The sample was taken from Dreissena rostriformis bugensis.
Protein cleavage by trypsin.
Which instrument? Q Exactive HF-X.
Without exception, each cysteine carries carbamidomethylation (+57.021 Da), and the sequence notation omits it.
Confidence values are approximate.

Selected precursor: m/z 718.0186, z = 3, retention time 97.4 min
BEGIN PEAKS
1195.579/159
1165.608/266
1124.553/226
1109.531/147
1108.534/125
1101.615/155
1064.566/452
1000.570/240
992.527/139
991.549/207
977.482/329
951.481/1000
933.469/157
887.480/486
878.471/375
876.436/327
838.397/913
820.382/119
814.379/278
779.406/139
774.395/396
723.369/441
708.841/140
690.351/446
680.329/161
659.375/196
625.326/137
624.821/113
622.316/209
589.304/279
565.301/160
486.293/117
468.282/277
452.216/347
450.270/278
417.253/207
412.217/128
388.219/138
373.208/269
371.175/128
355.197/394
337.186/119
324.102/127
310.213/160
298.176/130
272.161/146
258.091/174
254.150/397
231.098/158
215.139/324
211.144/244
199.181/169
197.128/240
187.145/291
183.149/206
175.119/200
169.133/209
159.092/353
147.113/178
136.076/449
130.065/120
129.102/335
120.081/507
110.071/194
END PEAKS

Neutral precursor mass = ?
The value is 2151.034 Da, the product of (m/z − 1.00728) and 3.

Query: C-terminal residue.
Arginine, written R.

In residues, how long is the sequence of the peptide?
The peptide is 19 residues long.

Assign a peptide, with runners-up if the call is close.
LPVTNPDGYAFTWTGDKNR, 99%

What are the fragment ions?
120.08 = Imm-F | 136.08 = Imm-Y | 159.09 = Imm-W | 175.12 = y1 | 183.15 = a2 | 211.14 = b2 | 298.18 = int PVT | 310.21 = b3 | 412.22 = int PVTN | 417.25 = y3 | 589.30 = y5 | 680.33 = y18(3+) | 690.35 = y6 | 814.38 = y14(2+) | 876.44 = y7 | 977.48 = y8 | 1124.55 = y9 | 1195.58 = y10